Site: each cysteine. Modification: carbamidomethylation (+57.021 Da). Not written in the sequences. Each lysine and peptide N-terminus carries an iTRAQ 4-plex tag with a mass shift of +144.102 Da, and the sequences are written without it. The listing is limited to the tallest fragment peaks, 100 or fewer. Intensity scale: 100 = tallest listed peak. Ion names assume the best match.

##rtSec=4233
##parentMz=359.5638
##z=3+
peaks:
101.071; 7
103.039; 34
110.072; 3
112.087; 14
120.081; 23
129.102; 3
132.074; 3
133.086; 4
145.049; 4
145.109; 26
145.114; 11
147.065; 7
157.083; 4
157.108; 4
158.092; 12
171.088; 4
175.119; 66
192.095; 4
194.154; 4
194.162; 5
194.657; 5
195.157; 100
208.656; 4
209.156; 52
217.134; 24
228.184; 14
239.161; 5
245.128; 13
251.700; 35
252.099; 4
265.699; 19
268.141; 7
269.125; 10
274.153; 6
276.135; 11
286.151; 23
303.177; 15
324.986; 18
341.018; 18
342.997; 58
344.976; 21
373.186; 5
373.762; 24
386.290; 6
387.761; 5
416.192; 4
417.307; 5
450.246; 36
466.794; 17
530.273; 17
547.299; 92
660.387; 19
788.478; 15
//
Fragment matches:
ion	m/z
Imm-R-NH3	112.087
whole tag	145.109
y1-H2O	157.108
y1-NH3	158.092
y1	175.119
b1(2+)	209.156
b2(2+)	265.699
y5(2+)	274.153
b1	417.307
y5-NH3	530.273
y5	547.299
y6	660.387
Best match: KIAAMVR
Confidence: 0.65
Measured neutral mass: 1075.670 Da

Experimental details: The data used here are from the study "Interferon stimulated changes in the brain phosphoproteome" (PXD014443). Species of origin: Mus musculus. Sample details: material: primary astrocytes; extract: singly phosphorylated peptides; fraction: 2. Digestion: trypsin. The instrument used was Q Exactive.